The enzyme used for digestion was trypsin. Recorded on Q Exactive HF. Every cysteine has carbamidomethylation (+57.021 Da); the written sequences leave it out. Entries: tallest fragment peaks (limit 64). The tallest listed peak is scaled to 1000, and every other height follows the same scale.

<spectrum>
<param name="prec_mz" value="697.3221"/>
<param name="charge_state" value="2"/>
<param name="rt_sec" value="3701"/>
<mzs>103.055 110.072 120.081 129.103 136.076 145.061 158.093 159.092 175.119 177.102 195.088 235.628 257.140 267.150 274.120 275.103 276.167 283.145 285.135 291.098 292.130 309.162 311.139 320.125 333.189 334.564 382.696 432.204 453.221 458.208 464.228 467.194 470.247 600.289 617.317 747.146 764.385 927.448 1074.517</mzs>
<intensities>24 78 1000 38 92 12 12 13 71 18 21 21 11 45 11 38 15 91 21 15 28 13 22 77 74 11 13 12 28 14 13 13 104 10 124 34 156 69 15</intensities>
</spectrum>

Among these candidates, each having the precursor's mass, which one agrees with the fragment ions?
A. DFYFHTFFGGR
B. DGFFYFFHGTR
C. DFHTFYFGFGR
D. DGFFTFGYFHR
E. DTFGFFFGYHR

Option: B; peptide: DGFFYFFHGTR. Compare the matched b and y ions: 1 for A, 13 for B, 1 for C, 6 for D and 1 for E.

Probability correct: 99%
Assignments: 175.119 = y1 | 276.167 = y2 | 333.189 = y3 | 470.247 = y4 | 617.317 = y5 | 309.162 = y5 2+ | 764.385 = y6 | 382.696 = y6 2+ | 927.448 = y7 | 464.228 = y7 2+ | 1074.517 = y8 | 320.125 = b3 | 467.194 = b4 | 158.093 = y1-NH3 | 453.221 = y4-NH3 | 600.289 = y5-NH3 | 145.061 = a2 | 292.130 = a3 | 195.088 = internal-HG | 257.140 = internal-FH-CO | 283.145 = internal-FY-CO | 285.135 = internal-FH | 311.139 = internal-FY | 432.204 = internal-FFH | 458.208 = internal-FFY | 110.072 = imm(H) | 120.081 = imm(F) | 136.076 = imm(Y)